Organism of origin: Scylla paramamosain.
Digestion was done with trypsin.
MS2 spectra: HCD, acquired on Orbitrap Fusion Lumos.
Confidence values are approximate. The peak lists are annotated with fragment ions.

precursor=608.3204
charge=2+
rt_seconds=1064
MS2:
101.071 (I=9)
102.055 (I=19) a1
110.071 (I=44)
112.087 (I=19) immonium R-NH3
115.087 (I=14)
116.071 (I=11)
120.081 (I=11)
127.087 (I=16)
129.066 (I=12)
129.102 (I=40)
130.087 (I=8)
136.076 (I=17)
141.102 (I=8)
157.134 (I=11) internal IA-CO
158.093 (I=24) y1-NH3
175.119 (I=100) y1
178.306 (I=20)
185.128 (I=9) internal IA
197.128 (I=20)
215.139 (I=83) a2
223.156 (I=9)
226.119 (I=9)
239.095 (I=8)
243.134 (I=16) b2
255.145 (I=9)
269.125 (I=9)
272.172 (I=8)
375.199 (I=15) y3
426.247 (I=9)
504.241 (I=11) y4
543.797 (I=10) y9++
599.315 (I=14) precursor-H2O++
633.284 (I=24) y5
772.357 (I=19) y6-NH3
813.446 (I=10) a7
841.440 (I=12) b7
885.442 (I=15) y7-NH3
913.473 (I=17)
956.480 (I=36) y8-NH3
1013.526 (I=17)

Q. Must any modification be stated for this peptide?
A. The answer is no.

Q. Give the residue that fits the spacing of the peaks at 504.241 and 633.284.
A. Subtraction gives 129.043, which matches the residue mass of glutamate (E) (129.043).

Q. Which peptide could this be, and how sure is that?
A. EIALREEAER, probability 0.99

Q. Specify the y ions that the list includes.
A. y1, y3, y4, y5 and y9.

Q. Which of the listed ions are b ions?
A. b2 and b7.

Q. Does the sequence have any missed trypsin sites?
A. 1, on the C-terminal side of R5.

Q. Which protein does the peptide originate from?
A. Moesin/ezrin/radixin homolog 1 (O3P69_005045, A0AAW0U9Q2), residues 438 to 447; the same sequence is also encoded elsewhere (other genes: 1).